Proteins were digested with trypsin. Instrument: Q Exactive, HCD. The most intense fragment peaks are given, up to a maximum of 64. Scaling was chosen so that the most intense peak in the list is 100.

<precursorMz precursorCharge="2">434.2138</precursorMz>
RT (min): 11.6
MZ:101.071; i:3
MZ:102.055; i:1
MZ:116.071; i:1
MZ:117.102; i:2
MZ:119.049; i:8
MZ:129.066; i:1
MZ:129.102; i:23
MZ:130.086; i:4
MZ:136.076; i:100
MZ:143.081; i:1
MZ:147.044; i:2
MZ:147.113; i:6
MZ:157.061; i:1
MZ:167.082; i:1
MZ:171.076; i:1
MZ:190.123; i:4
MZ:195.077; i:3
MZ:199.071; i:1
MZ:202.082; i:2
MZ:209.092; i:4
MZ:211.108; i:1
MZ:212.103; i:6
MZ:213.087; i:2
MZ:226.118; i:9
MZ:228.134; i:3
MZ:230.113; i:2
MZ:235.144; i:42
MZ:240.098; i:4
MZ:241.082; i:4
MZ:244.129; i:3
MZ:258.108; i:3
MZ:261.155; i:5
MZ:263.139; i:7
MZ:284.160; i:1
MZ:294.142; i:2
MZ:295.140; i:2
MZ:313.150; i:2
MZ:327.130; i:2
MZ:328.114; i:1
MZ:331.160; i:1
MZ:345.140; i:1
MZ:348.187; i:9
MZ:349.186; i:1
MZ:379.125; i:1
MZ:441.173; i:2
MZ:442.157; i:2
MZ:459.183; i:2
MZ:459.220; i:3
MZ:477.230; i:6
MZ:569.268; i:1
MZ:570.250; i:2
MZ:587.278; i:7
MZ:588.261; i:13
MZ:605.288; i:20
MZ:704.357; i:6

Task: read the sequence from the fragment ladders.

The neutral mass is 866.413 Da for the 2+ precursor at m/z 434.2138.

y ions read from the C-terminal end; the starting point is water plus a proton (19.018):
y1 147.113: +128.095 = K
y2 261.155: +114.042 = N
y3 348.187: +87.032 = S
y4 477.230: +129.043 = E
y5 605.288: +128.058 = Q
y6 704.357: +99.069 = V
Subtracting the last y ion from MH+: 163.06 = Y

Peptide: YVQESNK | calculated mass: 866.413 Da.

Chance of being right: 99%
Peaks accounted for:
101.071 immonium Q
102.055 immonium E
129.102 y1-H2O
130.086 y1-NH3
136.076 immonium Y
147.113 y1
202.082 int. SN
228.134 int. VQ
230.113 y4-H2O 2+
235.144 a2
240.098 int. QE-H2O
244.129 y2-NH3
258.108 int. QE
261.155 y2
263.139 b2
294.142 y5-H2O 2+
327.130 int. QES-H2O
331.160 y3-NH3
345.140 int. QES
348.187 y3
459.183 int. QESN
459.220 y4-H2O
477.230 y4
587.278 y5-H2O
588.261 y5-NH3
605.288 y5
704.357 y6